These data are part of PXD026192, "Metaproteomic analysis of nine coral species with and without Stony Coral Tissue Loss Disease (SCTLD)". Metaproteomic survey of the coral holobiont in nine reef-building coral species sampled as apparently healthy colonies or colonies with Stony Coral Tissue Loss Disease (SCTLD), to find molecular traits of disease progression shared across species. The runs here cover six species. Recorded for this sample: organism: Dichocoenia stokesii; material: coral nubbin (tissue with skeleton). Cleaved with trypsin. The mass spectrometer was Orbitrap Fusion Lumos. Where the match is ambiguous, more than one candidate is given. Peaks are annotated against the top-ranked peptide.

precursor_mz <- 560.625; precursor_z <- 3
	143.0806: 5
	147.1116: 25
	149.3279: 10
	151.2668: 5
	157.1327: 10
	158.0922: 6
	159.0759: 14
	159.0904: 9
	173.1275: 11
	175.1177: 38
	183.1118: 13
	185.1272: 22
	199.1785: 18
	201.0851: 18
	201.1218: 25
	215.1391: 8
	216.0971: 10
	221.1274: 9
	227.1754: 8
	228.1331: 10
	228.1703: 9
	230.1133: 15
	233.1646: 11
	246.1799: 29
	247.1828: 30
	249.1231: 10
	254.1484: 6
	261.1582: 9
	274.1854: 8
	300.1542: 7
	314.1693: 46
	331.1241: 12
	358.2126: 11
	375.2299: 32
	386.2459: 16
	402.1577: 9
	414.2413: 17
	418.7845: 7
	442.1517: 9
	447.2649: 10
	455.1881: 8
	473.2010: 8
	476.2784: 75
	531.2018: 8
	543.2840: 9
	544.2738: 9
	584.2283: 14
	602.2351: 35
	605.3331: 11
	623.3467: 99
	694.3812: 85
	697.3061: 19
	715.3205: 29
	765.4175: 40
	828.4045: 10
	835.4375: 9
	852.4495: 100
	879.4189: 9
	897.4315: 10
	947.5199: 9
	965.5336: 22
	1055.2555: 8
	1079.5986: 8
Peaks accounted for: 143.0806 is internal-AA; 158.0922 is y1-NH3; 159.0759 is internal-SA; 173.1275 is internal-LS-CO; 175.1177 is y1; 183.1118 is internal-LS-H2O; 199.1785 is internal-LL-CO; 201.0851 is internal-AE; 201.1218 is internal-LS; 216.0971 is b3; 221.1274 is internal-FT-CO; 227.1754 is internal-LL; 230.1133 is internal-SAA; 249.1231 is internal-FT; 274.1854 is y2; 314.1693 is internal-AEL; 331.1241 is b4; 375.2299 is y3; 402.1577 is b5; 455.1881 is b6-H2O; 473.2010 is b6; 476.2784 is y4; 584.2283 is b7-H2O; 602.2351 is b7; 605.3331 is y5-H2O; 623.3467 is y5; 694.3812 is y6; 697.3061 is b8-H2O; 715.3205 is b8; 765.4175 is y7; 828.4045 is b9; 852.4495 is y8; 897.4315 is b10-H2O; 947.5199 is y9-H2O; 965.5336 is y9
First choice: AGSDAAELLSAAFTTVR - 99%
Modified residues: none; Calculated mass: 1678.8526 Da; Share of listed intensity explained: 73%; Measured neutral mass: 1678.853 Da